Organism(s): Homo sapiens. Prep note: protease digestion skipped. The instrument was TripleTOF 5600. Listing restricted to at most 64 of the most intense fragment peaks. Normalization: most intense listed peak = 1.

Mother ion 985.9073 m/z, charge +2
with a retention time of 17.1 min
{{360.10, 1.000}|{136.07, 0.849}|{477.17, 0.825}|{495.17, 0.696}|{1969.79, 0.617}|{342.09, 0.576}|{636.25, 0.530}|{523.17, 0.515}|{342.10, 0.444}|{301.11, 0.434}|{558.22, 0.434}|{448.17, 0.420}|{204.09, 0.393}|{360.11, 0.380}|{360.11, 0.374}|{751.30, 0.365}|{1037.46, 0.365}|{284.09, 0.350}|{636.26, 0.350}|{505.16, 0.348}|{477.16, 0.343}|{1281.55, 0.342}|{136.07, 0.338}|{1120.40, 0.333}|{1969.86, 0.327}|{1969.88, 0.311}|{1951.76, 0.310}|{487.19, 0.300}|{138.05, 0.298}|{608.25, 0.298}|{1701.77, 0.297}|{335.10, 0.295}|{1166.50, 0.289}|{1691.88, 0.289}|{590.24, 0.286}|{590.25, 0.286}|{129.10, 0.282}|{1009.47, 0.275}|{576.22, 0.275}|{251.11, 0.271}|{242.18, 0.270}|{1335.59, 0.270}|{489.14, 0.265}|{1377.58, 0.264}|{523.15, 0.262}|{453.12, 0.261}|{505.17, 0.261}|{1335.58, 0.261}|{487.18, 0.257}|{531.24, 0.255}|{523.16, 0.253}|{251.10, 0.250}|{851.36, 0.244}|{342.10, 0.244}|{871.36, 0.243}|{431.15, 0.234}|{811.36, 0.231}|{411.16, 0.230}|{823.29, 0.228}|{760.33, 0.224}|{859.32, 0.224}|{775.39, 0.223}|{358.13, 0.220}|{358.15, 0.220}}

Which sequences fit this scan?
* EDDYIKSWEDNQQGDE	confident

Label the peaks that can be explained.
| m/z | ion |
|---|---|
| 448.17 | y4 |
| 576.22 | y5 |
| 1120.40 | y9 |
| 1335.58 | y11 |
| 360.10 | b3 |
| 523.17 | b4 |
| 636.25 | b5 |
| 851.36 | b7 |
| 1037.46 | b8 |
| 1166.50 | b9 |
| 1281.55 | b10 |
| 431.15 | y4-NH3 |
| 558.22 | y5-H2O |
| 342.09 | b3-H2O |
| 505.16 | b4-H2O |
| 1377.58 | b11-H2O |
| 495.17 | a4 |
| 608.25 | a5 |
| 1009.47 | a8 |
| 301.11 | int(QGD) |
| 487.18 | int(EDNQ) |
| 136.07 | immonium Y |

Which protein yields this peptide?
Testican-2 (SPOCK2, Q92563), residues 66 to 81.

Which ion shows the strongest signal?
Ion: b3. m/z: 360.10. Corresponds to the first 3 residues (EDD), charge 1+.

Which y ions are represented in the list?
y4, y5, y9 and y11.